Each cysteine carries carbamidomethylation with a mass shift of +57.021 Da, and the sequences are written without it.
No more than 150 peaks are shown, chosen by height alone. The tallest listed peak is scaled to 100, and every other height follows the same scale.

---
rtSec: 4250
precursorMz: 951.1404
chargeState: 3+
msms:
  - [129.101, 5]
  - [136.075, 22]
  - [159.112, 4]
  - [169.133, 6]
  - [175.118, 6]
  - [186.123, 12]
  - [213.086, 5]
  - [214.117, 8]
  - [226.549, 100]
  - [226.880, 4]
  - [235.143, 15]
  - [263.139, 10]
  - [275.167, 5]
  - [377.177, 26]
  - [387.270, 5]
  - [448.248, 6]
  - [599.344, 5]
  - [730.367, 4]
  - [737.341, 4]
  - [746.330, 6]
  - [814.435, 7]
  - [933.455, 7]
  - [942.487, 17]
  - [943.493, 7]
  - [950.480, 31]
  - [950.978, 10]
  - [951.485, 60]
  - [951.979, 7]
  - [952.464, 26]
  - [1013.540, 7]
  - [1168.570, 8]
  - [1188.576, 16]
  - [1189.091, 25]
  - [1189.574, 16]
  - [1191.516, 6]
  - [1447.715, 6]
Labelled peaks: 377.177 [b(3)+], 136.075 [immonium Y], 942.487 [y(10)+], 1188.576 [y(23)++], 235.143 [a(2)+], 186.123 [VN-CO internal], 263.139 [b(2)+], 214.117 [VN internal], 1168.570 [y(13)-NH3+], 1013.540 [y(11)+], 943.493 [y(10)+ isotope], 814.435 [y(8)+], 175.118 [y(1)+], 1447.715 [y(15)+], 387.270 [y(3)+], 599.344 [y(5)+], 213.086 [PD internal]
ID: YVNVPFDQAQNKFDTAAGASGAPDVLR, 90%
Calculated monoisotopic mass: 2850.3937 Da
Mass error: +2.0 ppm
Backbone bonds with an ion: 10 of 26
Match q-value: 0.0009

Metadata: Experimental condition: material: tomb wall material. enzyme=trypsin. Fragmentation by HCD; spectra measured on Orbitrap Exploris 480.